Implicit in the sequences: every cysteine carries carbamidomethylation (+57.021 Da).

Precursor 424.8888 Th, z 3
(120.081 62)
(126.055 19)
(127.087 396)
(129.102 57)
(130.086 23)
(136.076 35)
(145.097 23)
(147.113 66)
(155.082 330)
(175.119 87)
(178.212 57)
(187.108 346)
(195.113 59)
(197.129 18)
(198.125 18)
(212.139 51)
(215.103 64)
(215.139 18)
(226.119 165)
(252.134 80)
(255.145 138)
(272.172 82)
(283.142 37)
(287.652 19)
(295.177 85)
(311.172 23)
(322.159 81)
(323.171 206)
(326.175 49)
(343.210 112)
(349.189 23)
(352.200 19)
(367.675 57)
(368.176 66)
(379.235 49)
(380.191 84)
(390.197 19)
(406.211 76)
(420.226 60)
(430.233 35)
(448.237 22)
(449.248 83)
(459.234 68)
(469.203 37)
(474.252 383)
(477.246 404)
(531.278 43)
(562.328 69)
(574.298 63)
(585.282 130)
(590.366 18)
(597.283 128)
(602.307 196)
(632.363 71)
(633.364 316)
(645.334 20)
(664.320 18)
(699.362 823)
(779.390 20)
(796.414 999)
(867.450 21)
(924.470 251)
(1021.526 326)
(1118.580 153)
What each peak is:
175.119 → y1
272.172 → y2
343.210 → y3
474.252 → y4
602.307 → y5
699.362 → y6
796.414 → y7
867.450 → y8
924.470 → y9
1021.526 → y10
1118.580 → y11
155.082 → b2
252.134 → b3
349.189 → b4
406.211 → b5
477.246 → b6
574.298 → b7
255.145 → y2-NH3
585.282 → y5-NH3
779.390 → y7-NH3
390.197 → y7-NH3²⁺
459.234 → b6-H2O
127.087 → a2
195.113 → PP internal
198.125 → PQ-CO internal
226.119 → PQ internal
323.171 → PPQ internal
420.226 → PPPGA internal
Leading candidate: GPPPGAPPQMAPR
Assignment confidence: 0.99
Modifications: none; Molecular formula: C56H89N17O15S; Monoisotopic mass: 1271.6445 Da; Bonds covered: 11 of 12; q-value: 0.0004; Source protein: RNA-binding protein 4.1-like isoform X1 (LOC113504925, A0A7E5WR67); Position in protein: 129-141; Protein's organism: Trichoplusia ni

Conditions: The study's record names Spodoptera frugiperda and Trichoplusia ni. Conditions of this sample: strain: High Five; material: cells; extract: tryptic peptides, high pH reversed-phase prefractionated; method: MaxQuant Andromeda peak list, HCD FTMS. Proteolysis was carried out with trypsin. Multiply charged fragments may be listed at their singly charged m/z, since the data were charge-deconvoluted.